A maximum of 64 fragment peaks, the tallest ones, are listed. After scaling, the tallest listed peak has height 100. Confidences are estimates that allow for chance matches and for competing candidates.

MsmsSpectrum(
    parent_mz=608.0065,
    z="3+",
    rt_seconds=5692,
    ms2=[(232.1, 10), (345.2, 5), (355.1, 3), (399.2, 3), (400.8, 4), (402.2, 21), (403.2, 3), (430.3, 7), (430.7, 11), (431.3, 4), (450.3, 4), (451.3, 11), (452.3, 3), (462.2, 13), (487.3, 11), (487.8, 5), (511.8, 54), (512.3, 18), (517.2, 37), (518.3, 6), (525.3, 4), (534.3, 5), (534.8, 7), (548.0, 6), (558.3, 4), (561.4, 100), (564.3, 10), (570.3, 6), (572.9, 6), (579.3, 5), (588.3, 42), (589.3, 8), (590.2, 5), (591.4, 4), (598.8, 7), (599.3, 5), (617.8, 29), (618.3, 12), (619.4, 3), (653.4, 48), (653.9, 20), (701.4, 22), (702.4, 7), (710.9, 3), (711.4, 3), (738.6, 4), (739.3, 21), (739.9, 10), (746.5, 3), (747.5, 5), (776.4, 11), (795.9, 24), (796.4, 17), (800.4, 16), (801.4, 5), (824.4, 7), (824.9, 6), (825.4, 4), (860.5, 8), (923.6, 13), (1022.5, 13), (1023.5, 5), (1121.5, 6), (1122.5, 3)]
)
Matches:
* (+304.21)-LGGDEFVVLADGLGR | 0.99
Modified residues: a TMTpro tag on the N-terminus
Formula: C75[13C]7H133N19[15N]2O25
Calculated monoisotopic mass: 1820.9957 Da
Cleavages seen: 9 of 14
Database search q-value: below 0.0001
Protein match: GGDEF domain protein (KY5_3684c, A0A291QAQ3)
Position in protein: 463-477
Species: Streptomyces formicae
Measured neutral mass: 1820.998 Da
Order not shown by the fragments: L1-E5, G14-R15
Marked peaks: y2 232.1, y3 345.2, y8++ 400.8, y4 402.2, y4 iso1 403.2, y9++ 450.3, b6++ 462.2, b7++ 511.8, y5 517.2, y5 iso1 518.3, b8++ 561.4, y6-H2O 570.3, y6 588.3, y6 iso1 589.3, b9++ 617.8, b10++ 653.4, y7 701.4, y7 iso1 702.4, b11++ 710.9, b12++ 739.3, b5 776.4, b13++ 795.9, y8 800.4, y8 iso1 801.4, b6 923.6, b7 1022.5, b7 iso1 1023.5, b8 1121.5, b8 iso1 1122.5

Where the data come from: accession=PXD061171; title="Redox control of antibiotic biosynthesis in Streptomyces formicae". The sample derives from Streptomyces formicae. Recorded for this sample: material: whole-cell biomass; medium: SFM agar; time: 5 days growth. The protease used was trypsin. The fragmentation method was CID, and the measurements were made on Orbitrap Eclipse. Fragments were measured at unit resolution, so match them within 0.5 m/z.